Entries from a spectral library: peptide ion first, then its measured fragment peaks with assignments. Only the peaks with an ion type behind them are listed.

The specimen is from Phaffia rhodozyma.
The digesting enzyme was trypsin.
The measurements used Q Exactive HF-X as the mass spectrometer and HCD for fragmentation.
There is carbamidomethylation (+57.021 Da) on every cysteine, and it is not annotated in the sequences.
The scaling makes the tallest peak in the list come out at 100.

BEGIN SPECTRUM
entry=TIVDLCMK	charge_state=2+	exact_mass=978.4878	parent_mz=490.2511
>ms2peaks
129.102 → 9 y1-H2O+
130.086 → 4 y1-NH3+
147.113 → 9 y1+
187.144 → 100 a2+
197.129 → 5 b2-H2O+
215.139 → 21 b2+
274.122 → 4 int LC
278.153 → 4 y2+
328.186 → 3 int IVD
389.148 → 4 int DLC
438.184 → 9 y3+
488.216 → 4 int VDLC
551.268 → 16 y4+
666.295 → 14 y5+
765.363 → 39 y6+
END SPECTRUM
Chance of being right: 99%

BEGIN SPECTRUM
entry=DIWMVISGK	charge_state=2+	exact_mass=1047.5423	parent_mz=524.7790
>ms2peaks
129.102 → 6 y1-H2O+
147.113 → 5 y1+
159.092 → 50 W immonium
201.123 → 100 a2+
204.134 → 8 y2+
229.118 → 10 b2+
290.132 → 8 int WM-CO
291.166 → 29 y3+
318.127 → 12 int WM
402.209 → 18 y7-NH3++
404.250 → 20 y4+
415.197 → 6 b3+
417.194 → 10 int WMV
503.319 → 24 y5+
634.359 → 32 y6+
820.438 → 35 y7+
END SPECTRUM
Chance of being right: 99%

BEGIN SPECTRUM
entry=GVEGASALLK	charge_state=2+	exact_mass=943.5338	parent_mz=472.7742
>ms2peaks
129.102 → 100 a2+
130.086 → 14 y1-NH3+
131.082 → 15 int AS-CO
147.113 → 18 y1+
157.097 → 32 b2+
159.076 → 12 int AS
260.197 → 13 y2+
286.139 → 5 b3+
373.280 → 7 y3+
444.318 → 7 y4+
531.349 → 9 y5+
659.408 → 22 y7+
770.441 → 6 y8-H2O+
788.451 → 27 y8+
END SPECTRUM
Chance of being right: 99%

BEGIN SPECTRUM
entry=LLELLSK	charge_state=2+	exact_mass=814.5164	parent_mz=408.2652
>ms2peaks
129.102 → 77 y1-H2O+
130.086 → 26 y1-NH3+
147.113 → 47 y1+
199.180 → 100 a2+
227.175 → 35 b2+
234.145 → 42 y2+
347.228 → 32 y3+
356.216 → 20 b3+
460.312 → 21 y4+
571.345 → 21 y5-H2O+
589.356 → 81 y5+
702.442 → 53 y6+
END SPECTRUM
Chance of being right: 99%

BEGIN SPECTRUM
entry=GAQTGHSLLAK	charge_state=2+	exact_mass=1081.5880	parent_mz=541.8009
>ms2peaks
110.071 → 68 H immonium
129.066 → 42 b2+
129.102 → 77 y1-H2O+
130.086 → 45 y1-NH3+
147.113 → 72 y1+
218.150 → 58 y2+
239.114 → 100 b3-H2O+
257.124 → 25 b3+
468.766 → 38 y9-H2O++
469.260 → 58 y9-NH3++
531.350 → 27 y5+
725.431 → 56 y7+
826.479 → 59 y8+
865.456 → 24 b9+
END SPECTRUM
Chance of being right: 99%

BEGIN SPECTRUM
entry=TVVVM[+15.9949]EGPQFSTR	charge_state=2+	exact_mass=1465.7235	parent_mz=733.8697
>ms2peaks
171.149 → 14 int VV-CO
173.128 → 60 a2+
175.119 → 21 y1+
199.144 → 11 int VV
201.123 → 100 b2+
247.111 → 11 int VM[+15.9949]
277.085 → 10 int M[+15.9949]E
282.181 → 7 b3-H2O+
300.191 → 49 b3+
346.178 → 10 int VVM[+15.9949]
363.198 → 20 y3+
376.154 → 8 int VM[+15.9949]E
399.259 → 10 b4+
510.265 → 13 y4+
534.742 → 16 y9++
584.276 → 13 y10++
792.399 → 64 y7+
921.442 → 52 y8+
1004.478 → 25 y9-CH4SO+
1068.476 → 46 y9+
1103.547 → 19 y10-CH4SO+
1167.546 → 28 y10+
1202.610 → 12 y11-CH4SO+
1266.619 → 16 y11+
END SPECTRUM
Chance of being right: 99%